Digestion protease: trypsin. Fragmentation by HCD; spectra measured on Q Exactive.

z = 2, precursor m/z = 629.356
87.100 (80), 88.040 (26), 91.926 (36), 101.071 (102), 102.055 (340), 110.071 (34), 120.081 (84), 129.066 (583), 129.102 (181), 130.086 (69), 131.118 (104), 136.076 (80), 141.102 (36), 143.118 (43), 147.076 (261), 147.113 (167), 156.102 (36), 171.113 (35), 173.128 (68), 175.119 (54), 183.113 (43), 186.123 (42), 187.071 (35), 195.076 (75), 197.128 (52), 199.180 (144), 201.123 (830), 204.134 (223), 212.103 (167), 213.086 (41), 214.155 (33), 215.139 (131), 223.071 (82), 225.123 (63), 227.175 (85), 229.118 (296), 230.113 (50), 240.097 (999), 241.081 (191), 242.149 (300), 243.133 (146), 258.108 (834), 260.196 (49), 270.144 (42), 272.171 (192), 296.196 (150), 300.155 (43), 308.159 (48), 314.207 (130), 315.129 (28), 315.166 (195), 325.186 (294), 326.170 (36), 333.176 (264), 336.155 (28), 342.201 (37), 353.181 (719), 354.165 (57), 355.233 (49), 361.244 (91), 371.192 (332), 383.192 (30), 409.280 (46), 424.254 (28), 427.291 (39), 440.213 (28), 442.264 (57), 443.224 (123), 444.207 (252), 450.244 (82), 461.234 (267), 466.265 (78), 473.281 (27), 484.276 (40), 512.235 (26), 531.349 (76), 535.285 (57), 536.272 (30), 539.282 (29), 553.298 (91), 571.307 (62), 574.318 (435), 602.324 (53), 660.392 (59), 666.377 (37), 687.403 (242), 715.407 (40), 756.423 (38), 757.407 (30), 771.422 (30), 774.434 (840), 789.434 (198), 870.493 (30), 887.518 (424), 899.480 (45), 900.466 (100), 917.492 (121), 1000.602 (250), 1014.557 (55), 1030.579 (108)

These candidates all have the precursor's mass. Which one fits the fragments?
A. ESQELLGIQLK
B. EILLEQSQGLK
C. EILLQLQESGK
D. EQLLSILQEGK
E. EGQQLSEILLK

D; EQLLSILQEGK.

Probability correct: 0.99
What each peak is: 147.113 = y1 | 204.134 = y2 | 333.176 = y3 | 461.234 = y4 | 574.318 = y5 | 687.403 = y6 | 774.434 = y7 | 887.518 = y8 | 1000.602 = y9 | 258.108 = b2 | 371.192 = b3 | 484.276 = b4 | 571.307 = b5 | 129.102 = y1-H2O | 130.086 = y1-NH3 | 186.123 = y2-H2O | 315.166 = y3-H2O | 443.224 = y4-H2O | 444.207 = y4-NH3 | 756.423 = y7-H2O | 757.407 = y7-NH3 | 870.493 = y8-NH3 | 240.097 = b2-H2O | 241.081 = b2-NH3 | 353.181 = b3-H2O | 354.165 = b3-NH3 | 466.265 = b4-H2O | 553.298 = b5-H2O | 666.377 = b6-H2O | 102.055 = a1 | 230.113 = a2 | 173.128 = internal-LS-CO | 183.113 = internal-LS-H2O | 187.071 = internal-EG | 199.180 = internal-LL-CO | 201.123 = internal-LS | 214.155 = internal-QL-CO | 227.175 = internal-LL | 242.149 = internal-QL | 296.196 = internal-LLS-H2O | 314.207 = internal-LLS | 315.129 = internal-QEG | 355.233 = internal-QLL | 427.291 = internal-LLSI | 442.264 = internal-QLLS | 101.071 = imm Q